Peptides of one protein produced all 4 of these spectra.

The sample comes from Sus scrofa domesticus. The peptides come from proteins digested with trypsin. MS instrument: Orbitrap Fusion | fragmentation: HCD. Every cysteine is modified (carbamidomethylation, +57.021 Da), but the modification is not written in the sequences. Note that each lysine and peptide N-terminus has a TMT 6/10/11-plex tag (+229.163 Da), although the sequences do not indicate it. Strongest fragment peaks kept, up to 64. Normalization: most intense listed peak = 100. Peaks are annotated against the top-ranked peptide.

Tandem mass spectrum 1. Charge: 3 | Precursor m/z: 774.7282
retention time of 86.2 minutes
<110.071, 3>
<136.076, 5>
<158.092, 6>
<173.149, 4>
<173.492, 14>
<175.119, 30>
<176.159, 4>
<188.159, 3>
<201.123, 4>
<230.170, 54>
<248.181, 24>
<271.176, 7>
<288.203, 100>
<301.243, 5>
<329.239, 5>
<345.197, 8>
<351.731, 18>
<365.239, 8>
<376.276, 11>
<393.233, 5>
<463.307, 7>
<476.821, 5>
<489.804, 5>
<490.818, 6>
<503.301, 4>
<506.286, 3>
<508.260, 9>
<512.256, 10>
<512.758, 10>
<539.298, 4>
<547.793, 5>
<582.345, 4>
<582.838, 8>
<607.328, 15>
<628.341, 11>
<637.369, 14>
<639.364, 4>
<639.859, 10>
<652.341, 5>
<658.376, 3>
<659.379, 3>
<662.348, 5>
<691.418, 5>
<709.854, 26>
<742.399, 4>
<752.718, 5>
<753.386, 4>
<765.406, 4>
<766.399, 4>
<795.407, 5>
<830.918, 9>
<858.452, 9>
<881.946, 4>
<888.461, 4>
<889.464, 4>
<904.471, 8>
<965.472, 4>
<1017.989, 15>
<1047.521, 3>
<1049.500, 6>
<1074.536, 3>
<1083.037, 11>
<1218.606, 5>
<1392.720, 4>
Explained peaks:
175.119 → y1
288.203 → y2
662.348 → y6
904.471 → y8
965.472 → y14^2+
393.233 → b1
506.286 → b4^2+
652.341 → b6^2+
709.854 → b7^2+
766.399 → b8^2+
830.918 → b9^2+
1017.989 → b13^2+
1074.536 → b14^2+
158.092 → y1-NH3
271.176 → y2-NH3
365.239 → a1
136.076 → Y immonium
230.170 → intact tag
Call: YTCKYEDLETSADLR 99%

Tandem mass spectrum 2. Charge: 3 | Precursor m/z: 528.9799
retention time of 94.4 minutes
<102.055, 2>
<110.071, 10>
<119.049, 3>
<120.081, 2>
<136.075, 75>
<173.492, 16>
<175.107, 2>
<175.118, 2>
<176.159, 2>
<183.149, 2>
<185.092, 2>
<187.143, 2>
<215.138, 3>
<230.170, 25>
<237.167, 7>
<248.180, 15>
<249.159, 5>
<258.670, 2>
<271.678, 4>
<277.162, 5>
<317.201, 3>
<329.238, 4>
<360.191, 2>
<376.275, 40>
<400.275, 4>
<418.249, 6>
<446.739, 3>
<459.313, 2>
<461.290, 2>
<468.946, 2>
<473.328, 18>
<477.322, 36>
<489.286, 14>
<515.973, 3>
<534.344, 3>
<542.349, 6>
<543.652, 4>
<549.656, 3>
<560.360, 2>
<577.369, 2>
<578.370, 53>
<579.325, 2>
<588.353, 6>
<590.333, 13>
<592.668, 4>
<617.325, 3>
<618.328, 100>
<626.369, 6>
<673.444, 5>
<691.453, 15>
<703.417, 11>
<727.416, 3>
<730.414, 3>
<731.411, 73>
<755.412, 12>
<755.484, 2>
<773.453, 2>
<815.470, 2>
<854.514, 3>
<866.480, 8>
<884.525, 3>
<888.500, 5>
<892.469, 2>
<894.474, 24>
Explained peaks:
376.275 → y1
477.322 → y2
578.370 → y3
691.453 → y4
854.514 → y5
317.201 → b1
418.249 → b2
489.286 → b3
618.328 → b4
731.411 → b5
894.474 → b6
459.313 → y2-H2O
560.360 → y3-H2O
673.444 → y4-H2O
461.290 → a3
590.333 → a4
703.417 → a5
866.480 → a6
187.143 → internal LT-CO
215.138 → internal LT
102.055 → E immonium
136.075 → Y immonium
230.170 → intact tag
Call: STAELYLTTK 99%

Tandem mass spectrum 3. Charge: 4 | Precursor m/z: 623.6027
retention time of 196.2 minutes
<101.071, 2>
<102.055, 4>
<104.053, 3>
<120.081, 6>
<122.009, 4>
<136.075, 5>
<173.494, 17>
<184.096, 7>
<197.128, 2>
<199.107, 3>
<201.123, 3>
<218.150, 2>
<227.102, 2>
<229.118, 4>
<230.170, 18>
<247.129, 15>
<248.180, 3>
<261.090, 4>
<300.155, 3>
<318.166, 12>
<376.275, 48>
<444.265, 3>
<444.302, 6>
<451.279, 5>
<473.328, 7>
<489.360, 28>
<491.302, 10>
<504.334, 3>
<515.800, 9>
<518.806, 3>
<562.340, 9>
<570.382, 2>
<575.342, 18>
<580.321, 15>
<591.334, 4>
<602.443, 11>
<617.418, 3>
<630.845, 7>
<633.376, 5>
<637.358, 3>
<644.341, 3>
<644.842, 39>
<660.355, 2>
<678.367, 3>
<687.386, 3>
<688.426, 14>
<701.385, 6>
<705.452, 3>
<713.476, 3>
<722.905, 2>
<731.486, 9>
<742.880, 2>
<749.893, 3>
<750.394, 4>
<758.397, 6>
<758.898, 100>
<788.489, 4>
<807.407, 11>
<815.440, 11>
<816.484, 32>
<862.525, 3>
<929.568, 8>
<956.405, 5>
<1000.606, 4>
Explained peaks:
376.275 → y1
489.360 → y2
602.443 → y3
731.486 → y4
862.525 → y5
451.279 → b5^2+
515.800 → b6^2+
580.321 → b7^2+
644.842 → b8^2+
701.385 → b9^2+
758.898 → b10^2+
815.440 → b11^2+
713.476 → y4-H2O
749.893 → b10-H2O^2+
201.123 → internal ID-CO
229.118 → internal ID
261.090 → internal ME
102.055 → E immonium
104.053 → M immonium
230.170 → intact tag
750.394 → b10-H2O^2+ iso1
Call: KGAGEEEEIDIMELLK 99%

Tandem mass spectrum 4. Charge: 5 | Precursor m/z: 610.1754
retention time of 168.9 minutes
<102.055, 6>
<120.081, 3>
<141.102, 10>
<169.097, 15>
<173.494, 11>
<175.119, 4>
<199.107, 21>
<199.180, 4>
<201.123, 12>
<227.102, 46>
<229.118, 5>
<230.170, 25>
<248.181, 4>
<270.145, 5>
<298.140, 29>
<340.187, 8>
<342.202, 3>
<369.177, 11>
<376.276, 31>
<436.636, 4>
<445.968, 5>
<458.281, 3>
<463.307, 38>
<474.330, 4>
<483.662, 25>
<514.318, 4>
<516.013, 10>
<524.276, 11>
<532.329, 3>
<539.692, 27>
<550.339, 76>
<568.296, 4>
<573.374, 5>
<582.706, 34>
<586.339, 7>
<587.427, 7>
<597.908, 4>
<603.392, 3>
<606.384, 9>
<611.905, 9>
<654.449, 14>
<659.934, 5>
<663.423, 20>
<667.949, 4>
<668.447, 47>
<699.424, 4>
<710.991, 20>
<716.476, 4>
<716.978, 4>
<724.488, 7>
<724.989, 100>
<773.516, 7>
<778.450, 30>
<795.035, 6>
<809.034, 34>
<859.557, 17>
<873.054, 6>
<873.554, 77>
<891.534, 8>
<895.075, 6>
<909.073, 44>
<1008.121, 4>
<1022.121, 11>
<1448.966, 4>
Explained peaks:
376.276 → y1
463.307 → y2
550.339 → y3
663.423 → y4
778.450 → y5
891.534 → y6
587.427 → b1
611.905 → b7^2+
668.447 → b8^2+
445.968 → b8^3+
1448.966 → b9
724.989 → b9^2+
483.662 → b9^3+
773.516 → b10^2+
516.013 → b10^3+
809.034 → b11^2+
539.692 → b11^3+
873.554 → b12^2+
582.706 → b12^3+
909.073 → b13^2+
606.384 → b13^3+
1022.121 → b15^2+
532.329 → y3-H2O
603.392 → b7-NH3^2+
659.934 → b8-NH3^2+
716.476 → b9-NH3^2+
141.102 → internal PA-CO
169.097 → internal PA
199.107 → internal PT
201.123 → internal IS
227.102 → internal PE
229.118 → internal ID
270.145 → internal PTA
298.140 → internal PAE
340.187 → internal PEI
342.202 → internal IID
369.177 → internal PAEA
568.296 → internal PEIID
102.055 → E immonium
230.170 → intact tag
716.978 → b9-NH3^2+ iso1
Call: KPLRPTALIPAEAPEIIDISSK 99%

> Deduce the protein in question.
Titin (A0A480SN35).